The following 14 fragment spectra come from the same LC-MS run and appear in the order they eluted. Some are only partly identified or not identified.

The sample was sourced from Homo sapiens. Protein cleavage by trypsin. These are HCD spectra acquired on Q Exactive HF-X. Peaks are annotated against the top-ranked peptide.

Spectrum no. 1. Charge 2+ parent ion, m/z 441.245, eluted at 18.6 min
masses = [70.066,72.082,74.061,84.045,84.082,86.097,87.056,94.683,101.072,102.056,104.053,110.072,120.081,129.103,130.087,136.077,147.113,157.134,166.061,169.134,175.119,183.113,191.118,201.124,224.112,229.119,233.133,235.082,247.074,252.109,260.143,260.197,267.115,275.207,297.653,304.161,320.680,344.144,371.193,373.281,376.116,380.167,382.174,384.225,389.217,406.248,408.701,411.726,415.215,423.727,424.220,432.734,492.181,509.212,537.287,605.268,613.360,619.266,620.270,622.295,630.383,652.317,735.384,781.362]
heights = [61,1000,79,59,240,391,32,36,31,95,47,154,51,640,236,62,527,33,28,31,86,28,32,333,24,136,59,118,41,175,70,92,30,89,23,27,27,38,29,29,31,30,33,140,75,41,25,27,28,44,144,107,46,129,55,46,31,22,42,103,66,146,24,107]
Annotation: 84.045 -> immonium E-H2O, 84.082 -> immonium K-NH3, 86.097 -> immonium L/I, 87.056 -> a1, 101.072 -> immonium Q, 102.056 -> immonium E, 110.072 -> immonium H, 129.103 -> y1-H2O, 130.087 -> y1-NH3, 147.113 -> y1, 224.112 -> a2, 235.082 -> b2-NH3, 252.109 -> b2, 260.197 -> y2, 371.193 -> internal QEI, 373.281 -> y3, 380.167 -> b3, 384.225 -> y6++, 432.734 -> precursor-NH3++, 492.181 -> b4-NH3, 509.212 -> b4, 605.268 -> b5-NH3, 613.360 -> y5-NH3, 622.295 -> b5, 630.383 -> y5, 735.384 -> b6
Proposed sequence: NHQEILK, 99%
PTMs: none
Elemental formula: C38H64N12O12
Calculated mass: 880.4767 Da
Matched intensity: 52%
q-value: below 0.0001
Neutral mass: 880.475 Da

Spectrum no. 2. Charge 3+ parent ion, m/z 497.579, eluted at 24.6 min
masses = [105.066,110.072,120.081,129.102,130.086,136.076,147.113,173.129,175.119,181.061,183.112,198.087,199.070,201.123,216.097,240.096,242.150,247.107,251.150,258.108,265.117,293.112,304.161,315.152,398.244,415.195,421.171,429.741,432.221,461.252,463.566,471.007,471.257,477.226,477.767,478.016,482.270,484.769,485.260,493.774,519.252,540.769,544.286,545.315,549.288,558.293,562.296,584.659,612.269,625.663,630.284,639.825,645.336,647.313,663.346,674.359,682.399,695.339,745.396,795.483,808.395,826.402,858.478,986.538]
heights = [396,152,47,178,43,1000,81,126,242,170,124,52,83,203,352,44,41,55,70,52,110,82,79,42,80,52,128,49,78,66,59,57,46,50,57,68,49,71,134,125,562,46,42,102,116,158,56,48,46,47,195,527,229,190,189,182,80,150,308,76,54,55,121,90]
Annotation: 110.072 -> immonium H, 136.076 -> immonium Y, 175.119 -> y1, 201.123 -> a2, 304.161 -> y2, 315.152 -> y5-H2O++, 415.195 -> y3-NH3, 432.221 -> y3, 461.252 -> b4-H2O, 519.252 -> y4, 562.296 -> b5-H2O, 630.284 -> y5-NH3, 647.313 -> y5, 663.346 -> b6-H2O, 826.402 -> b7-H2O
Proposed sequence: EVLHTTYQSQER, 90%
PTMs: none
Elemental formula: C63H99N19O23
Calculated mass: 1489.7161 Da
Matched intensity: 36%
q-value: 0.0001
Neutral mass: 1489.715 Da

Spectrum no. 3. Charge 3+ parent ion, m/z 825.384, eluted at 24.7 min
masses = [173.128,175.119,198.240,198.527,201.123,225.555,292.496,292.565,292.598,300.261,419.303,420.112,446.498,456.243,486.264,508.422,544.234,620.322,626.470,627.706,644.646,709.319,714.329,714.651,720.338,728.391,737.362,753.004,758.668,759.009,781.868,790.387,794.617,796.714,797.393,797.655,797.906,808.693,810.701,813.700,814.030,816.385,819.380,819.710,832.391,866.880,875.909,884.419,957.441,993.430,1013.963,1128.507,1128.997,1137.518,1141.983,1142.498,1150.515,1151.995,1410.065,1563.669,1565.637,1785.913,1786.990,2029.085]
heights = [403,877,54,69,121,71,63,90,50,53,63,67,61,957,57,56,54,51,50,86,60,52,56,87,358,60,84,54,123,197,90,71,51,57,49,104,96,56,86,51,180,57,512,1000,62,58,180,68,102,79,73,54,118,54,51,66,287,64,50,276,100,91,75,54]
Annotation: 173.128 -> a2, 175.119 -> y1, 201.123 -> b2, 456.243 -> y7++, 486.264 -> y4-H2O, 544.234 -> b5, 620.322 -> y10++, 720.338 -> y18+++, 781.868 -> y13-NH3++, 790.387 -> y13++, 819.380 -> precursor-H2O+++, 819.710 -> precursor-NH3+++, 832.391 -> y14-NH3++, 875.909 -> y15-NH3++, 884.419 -> y15++, 957.441 -> y16-NH3++, 1013.963 -> y17-H2O++, 1128.507 -> y19-H2O++, 1128.997 -> y19-NH3++, 1137.518 -> y19++, 1150.515 -> b20++, 1563.669 -> b14
Proposed sequence: SLDNNYSTPNERGDHNRTLDR, 90%
PTMs: none
Elemental formula: C99H156N36O39
Calculated mass: 2473.1330 Da
Matched intensity: 65%
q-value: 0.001
Neutral mass: 2473.130 Da

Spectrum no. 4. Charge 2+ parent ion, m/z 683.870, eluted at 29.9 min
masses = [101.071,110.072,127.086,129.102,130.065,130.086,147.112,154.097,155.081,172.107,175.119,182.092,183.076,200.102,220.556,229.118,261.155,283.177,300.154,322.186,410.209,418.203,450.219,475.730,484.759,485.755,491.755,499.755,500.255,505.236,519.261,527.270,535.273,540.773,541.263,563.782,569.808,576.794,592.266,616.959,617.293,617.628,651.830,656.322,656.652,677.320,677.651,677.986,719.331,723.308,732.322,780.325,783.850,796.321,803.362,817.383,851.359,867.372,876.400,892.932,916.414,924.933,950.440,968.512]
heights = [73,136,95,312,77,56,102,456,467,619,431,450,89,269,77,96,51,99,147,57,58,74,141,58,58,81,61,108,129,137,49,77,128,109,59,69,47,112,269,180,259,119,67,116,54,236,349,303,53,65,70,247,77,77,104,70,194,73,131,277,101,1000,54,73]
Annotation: 110.072 -> immonium H, 129.102 -> y1-H2O, 130.086 -> y1-NH3, 147.112 -> y1, 229.118 -> b2, 261.155 -> y2, 300.154 -> b3, 484.759 -> y8++, 569.808 -> y10++, 968.512 -> y8
Proposed sequence: DLAVHLEAEKNK, 90%
PTMs: none
Elemental formula: C59H99N17O20
Calculated mass: 1365.7252 Da
Matched intensity: 10%
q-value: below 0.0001
Neutral mass: 1365.725 Da

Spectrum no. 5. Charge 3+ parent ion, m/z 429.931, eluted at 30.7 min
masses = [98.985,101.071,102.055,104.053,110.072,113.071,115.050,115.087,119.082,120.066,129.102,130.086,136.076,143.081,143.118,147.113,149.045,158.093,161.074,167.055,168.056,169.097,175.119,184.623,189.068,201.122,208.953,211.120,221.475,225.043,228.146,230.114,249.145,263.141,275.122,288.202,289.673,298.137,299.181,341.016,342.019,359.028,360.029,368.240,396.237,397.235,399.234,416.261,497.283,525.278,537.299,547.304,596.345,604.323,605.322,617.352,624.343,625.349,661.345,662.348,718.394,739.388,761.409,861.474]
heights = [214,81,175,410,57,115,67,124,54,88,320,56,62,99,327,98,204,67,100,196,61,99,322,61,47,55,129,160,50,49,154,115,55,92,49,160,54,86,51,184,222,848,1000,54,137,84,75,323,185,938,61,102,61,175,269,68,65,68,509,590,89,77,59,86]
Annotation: 102.055 -> immonium E, 143.118 -> a2, 158.093 -> y1-NH3, 175.119 -> y1, 288.202 -> y2, 617.352 -> y5, 861.474 -> y7
Proposed sequence: GIKKPFTEVIR, 90%
PTMs: none
Elemental formula: C60H102N16O15
Calculated mass: 1286.7711 Da
Matched intensity: 11%
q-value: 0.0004
Neutral mass: 1286.771 Da

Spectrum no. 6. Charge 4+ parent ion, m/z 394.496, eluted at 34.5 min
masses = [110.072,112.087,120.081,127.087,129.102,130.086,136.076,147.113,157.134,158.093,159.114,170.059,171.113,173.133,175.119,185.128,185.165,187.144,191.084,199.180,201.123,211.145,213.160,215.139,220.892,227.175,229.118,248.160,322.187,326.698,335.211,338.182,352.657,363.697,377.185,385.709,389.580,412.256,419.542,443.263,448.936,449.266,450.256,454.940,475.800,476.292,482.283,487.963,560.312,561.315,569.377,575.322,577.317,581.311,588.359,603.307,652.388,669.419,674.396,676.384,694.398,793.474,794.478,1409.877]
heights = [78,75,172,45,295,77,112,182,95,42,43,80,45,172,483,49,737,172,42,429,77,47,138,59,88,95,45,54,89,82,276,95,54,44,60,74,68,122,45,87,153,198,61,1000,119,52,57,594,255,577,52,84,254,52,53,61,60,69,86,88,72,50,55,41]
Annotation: 112.087 -> immonium R-NH3, 157.134 -> internal AL-CO, 158.093 -> y1-NH3, 171.113 -> internal GL, 175.119 -> y1, 185.128 -> internal AL, 185.165 -> a2, 211.145 -> internal LP, 213.160 -> b2, 326.698 -> y6-NH3++, 335.211 -> y6++, 412.256 -> y11+++, 454.940 -> y12+++, 475.800 -> y9++, 487.963 -> y13+++, 652.388 -> y6-NH3, 669.419 -> y6, 793.474 -> b7
Proposed sequence: LVQQRPALPGLARR, 99%
PTMs: none
Elemental formula: C69H123N25O17
Calculated mass: 1573.9529 Da
Matched intensity: 44%
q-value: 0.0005
Neutral mass: 1573.955 Da

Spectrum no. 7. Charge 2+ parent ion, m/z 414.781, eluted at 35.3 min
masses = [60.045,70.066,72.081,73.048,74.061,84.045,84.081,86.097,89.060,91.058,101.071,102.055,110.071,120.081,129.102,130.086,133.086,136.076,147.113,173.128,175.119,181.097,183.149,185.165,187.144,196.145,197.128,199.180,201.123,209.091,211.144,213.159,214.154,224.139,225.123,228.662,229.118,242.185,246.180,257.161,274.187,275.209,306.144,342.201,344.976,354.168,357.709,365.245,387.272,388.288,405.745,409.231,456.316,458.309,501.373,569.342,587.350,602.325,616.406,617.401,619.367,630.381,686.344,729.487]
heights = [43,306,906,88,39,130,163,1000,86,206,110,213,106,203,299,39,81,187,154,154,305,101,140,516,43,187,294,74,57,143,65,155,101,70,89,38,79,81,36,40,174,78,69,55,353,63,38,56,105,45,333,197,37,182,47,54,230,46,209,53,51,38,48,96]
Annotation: 72.081 -> immonium V, 84.081 -> immonium K-NH3, 86.097 -> immonium L/I, 129.102 -> y1-H2O, 130.086 -> y1-NH3, 147.113 -> y1, 185.165 -> a2, 213.159 -> b2, 275.209 -> y2, 342.201 -> internal LDI, 365.245 -> y6++, 388.288 -> y3, 501.373 -> y4, 616.406 -> y5, 729.487 -> y6
Proposed sequence: VLDILKK, 99%
PTMs: none
Elemental formula: C39H73N9O10
Calculated mass: 827.5480 Da
Matched intensity: 39%
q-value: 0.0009
Neutral mass: 827.547 Da

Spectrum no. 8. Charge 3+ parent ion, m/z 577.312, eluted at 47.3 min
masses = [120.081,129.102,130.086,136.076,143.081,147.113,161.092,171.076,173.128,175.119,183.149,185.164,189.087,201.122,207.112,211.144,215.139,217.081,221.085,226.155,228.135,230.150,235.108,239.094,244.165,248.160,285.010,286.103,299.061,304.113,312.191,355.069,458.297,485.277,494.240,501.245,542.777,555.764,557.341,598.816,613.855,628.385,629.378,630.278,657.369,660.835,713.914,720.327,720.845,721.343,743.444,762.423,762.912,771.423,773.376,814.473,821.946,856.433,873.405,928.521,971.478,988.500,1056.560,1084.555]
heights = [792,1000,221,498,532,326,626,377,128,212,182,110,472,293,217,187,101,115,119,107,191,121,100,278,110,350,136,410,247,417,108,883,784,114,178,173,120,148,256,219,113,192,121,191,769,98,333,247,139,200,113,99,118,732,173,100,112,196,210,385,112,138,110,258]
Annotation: 120.081 -> immonium F, 129.102 -> y1-H2O, 130.086 -> y1-NH3, 147.113 -> y1, 161.092 -> a2, 171.076 -> b2-H2O, 173.128 -> internal IS-CO, 183.149 -> internal LP-CO, 189.087 -> b2, 201.122 -> internal IS, 211.144 -> internal LP, 215.139 -> internal LT, 217.081 -> internal TD, 230.150 -> y2-H2O, 248.160 -> y2, 286.103 -> b3-H2O, 304.113 -> b3, 312.191 -> internal PLT, 458.297 -> y4, 613.855 -> y10++, 657.369 -> y11++, 713.914 -> y12++, 762.423 -> y13-H2O++, 762.912 -> y13-NH3++, 771.423 -> y13++, 821.946 -> y14++
Proposed sequence: STDISTFRNHLPLTK, 99%
PTMs: none
Elemental formula: C76H124N22O24
Calculated mass: 1728.9159 Da
Matched intensity: 54%
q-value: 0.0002
Neutral mass: 1728.914 Da

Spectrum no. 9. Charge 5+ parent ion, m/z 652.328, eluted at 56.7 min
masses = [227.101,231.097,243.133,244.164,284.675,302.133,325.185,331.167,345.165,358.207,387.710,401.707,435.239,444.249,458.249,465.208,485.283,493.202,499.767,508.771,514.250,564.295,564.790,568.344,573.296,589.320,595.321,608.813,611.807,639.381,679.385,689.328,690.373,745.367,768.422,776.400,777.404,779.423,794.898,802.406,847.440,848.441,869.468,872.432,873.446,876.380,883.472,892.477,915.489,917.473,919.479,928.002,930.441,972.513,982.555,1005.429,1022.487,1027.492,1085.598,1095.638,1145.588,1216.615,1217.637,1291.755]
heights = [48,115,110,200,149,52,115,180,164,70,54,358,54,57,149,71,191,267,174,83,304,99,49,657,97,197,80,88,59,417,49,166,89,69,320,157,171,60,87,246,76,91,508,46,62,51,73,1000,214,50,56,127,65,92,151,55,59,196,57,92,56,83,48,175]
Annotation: 243.133 -> b2, 514.250 -> y9++, 689.328 -> y5, 872.432 -> y24+++, 930.441 -> y8, 1027.492 -> y9
Proposed sequence: LEEALSPEVLELRNESGGHAVPPGSETHFR, 60% or other, 40%
Neutral mass: 3256.604 Da
Probable co-eluting peptide: VAPEEHPVLLTEAPLNPK [z=3] - 244.164 -> y2, 358.207 -> y3, 568.344 -> y5, 639.381 -> y6, 768.422 -> y7, 869.468 -> y8, 972.513 -> b9, 982.555 -> y9, 1085.598 -> b10, 1095.638 -> y10, 1291.755 -> y12

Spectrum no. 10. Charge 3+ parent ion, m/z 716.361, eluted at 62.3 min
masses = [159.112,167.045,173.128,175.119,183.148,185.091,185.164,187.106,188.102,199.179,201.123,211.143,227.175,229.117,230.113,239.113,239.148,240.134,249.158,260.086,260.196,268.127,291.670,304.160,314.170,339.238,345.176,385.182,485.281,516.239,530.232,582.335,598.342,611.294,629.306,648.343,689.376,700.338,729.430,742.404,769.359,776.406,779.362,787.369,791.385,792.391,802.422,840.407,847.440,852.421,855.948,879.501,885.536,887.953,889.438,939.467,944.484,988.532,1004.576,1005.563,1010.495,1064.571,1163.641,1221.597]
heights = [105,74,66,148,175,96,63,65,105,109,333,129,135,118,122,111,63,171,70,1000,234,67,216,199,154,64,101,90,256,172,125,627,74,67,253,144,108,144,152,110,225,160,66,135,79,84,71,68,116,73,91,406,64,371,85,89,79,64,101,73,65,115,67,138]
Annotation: 260.086 -> b3, 260.196 -> y2, 729.430 -> y6, 855.948 -> y16-CH4SO++, 887.953 -> y16++
Proposed sequence: SGDLGDM(+15.99)EPLKGTTPLMQKI, 90%
PTMs: oxidation on M7
Elemental formula: C91H155N23O32S2
Calculated mass: 2146.0650 Da
Matched intensity: 19%
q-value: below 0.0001
Neutral mass: 2146.061 Da
Probable co-eluting peptide: HTFSGVASVESSSGEAFHVGKTPIVGQPSIPGGPVR [z=5] - 175.119 -> y1, 239.113 -> b2, 485.281 -> y5, 530.232 -> b5, 582.335 -> y6, 700.338 -> b7, 787.369 -> b8, 879.501 -> y9, 1163.641 -> y12

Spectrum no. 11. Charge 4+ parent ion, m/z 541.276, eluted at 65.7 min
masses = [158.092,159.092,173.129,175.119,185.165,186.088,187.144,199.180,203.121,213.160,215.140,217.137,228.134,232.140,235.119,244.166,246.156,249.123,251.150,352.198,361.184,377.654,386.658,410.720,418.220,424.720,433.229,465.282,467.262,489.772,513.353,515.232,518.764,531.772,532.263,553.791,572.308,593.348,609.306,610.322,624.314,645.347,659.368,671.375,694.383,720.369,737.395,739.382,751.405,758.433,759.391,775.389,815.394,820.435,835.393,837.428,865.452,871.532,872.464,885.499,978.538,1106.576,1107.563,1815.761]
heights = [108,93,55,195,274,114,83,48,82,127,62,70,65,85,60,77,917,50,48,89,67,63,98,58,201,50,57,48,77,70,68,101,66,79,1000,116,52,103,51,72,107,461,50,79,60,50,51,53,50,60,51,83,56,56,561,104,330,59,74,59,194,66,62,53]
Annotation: 158.092 -> y1-NH3, 175.119 -> y1, 424.720 -> y7-NH3++, 433.229 -> y7++, 489.772 -> y8++, 694.383 -> y5, 865.452 -> y7, 978.538 -> y8
Proposed sequence: (-17.03)-QNPLLAEAYSNLGNVYKER, 90%
PTMs: cyclisation to pyroglutamate on the N-terminus
Elemental formula: C96H148N26O31
Calculated mass: 2161.0804 Da
Matched intensity: 13%
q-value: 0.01
Neutral mass: 2161.075 Da
Probable co-eluting peptide: TLHLQTGNLLNWGR [z=3] - 215.140 -> b2, 232.140 -> y2, 352.198 -> b3, 418.220 -> y3, 465.282 -> b4, 532.263 -> y4, 645.347 -> y5, 751.405 -> b7, 758.433 -> y6

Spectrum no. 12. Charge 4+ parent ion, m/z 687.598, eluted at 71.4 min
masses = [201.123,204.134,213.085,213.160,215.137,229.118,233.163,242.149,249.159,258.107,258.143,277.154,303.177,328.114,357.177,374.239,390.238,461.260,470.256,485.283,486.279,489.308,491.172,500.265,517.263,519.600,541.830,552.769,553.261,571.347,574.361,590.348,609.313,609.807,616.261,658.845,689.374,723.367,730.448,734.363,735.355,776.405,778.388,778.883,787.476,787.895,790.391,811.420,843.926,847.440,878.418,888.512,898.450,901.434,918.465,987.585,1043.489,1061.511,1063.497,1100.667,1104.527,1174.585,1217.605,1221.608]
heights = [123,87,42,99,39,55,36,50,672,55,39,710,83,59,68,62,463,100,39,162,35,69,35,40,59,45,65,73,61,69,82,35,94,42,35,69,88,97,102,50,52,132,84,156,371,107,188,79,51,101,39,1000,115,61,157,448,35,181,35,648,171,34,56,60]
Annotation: 258.143 -> y2-H2O, 552.769 -> y9++, 571.347 -> b5, 609.313 -> y10++, 658.845 -> y11++, 723.367 -> y12++, 778.388 -> y13-H2O++, 778.883 -> y13-NH3++, 790.391 -> y7, 843.926 -> y14++, 898.450 -> b8, 901.434 -> y8-NH3, 918.465 -> y8, 1043.489 -> b9-H2O, 1061.511 -> b9, 1104.527 -> y9, 1174.585 -> b10, 1217.605 -> y10
Proposed sequence: VKTELPDDYIQEVIWQGEAKEEK, 90%
PTMs: none
Elemental formula: C123H191N29O42
Calculated mass: 2746.3701 Da
Matched intensity: 20%
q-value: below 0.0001
Neutral mass: 2746.363 Da

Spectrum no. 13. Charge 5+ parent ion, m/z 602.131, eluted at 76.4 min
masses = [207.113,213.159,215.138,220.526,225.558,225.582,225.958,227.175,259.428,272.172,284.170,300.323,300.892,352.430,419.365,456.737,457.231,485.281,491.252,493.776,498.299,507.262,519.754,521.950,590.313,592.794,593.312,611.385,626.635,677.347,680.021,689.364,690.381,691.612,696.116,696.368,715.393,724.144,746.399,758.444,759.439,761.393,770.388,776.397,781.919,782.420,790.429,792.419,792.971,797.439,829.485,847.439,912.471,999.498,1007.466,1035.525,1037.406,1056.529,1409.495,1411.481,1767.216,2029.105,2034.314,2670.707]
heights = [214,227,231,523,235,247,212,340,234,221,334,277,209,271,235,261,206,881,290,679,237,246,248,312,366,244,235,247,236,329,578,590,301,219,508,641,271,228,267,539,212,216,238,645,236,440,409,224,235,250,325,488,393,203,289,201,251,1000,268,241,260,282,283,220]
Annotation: 227.175 -> b2, 284.170 -> y2, 485.281 -> b9++, 498.299 -> y4, 611.385 -> y5, 680.021 -> y17+++, 758.444 -> y6, 781.919 -> y13-NH3++, 782.420 -> y13-NH3++ 13C, 790.429 -> y13++, 829.485 -> y7
Proposed sequence: LILREASSVSEELHKEVQEAFLTLHK, 90%
PTMs: none
Elemental formula: C134H220N36O42
Calculated mass: 3005.6186 Da
Matched intensity: 22%
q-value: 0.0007
Neutral mass: 3005.619 Da

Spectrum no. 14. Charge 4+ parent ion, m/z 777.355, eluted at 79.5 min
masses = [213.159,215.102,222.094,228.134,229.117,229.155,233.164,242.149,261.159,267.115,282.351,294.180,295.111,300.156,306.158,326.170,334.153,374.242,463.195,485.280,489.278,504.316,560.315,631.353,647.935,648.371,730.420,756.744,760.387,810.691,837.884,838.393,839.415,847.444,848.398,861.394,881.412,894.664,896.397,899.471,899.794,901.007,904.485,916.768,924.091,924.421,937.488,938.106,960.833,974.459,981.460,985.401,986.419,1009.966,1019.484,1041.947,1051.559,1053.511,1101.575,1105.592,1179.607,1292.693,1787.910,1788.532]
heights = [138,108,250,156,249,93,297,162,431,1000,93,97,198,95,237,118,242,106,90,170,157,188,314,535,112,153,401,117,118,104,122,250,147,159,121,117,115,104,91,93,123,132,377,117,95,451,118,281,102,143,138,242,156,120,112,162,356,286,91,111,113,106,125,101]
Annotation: 242.149 -> internal VAA, 267.115 -> a2, 295.111 -> b2, 326.170 -> internal PID, 489.278 -> y4, 560.315 -> y5, 631.353 -> y6, 730.420 -> y7, 896.397 -> b7, 938.106 -> y24+++, 1105.592 -> y10
Proposed sequence: MYPIDFEKDDDSNFHM(+15.99)DFIVAASNLR, 90%
PTMs: oxidation on M16
Elemental formula: C137H200N34O45S2
Calculated mass: 3105.3848 Da
Matched intensity: 28%
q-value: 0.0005
Neutral mass: 3105.391 Da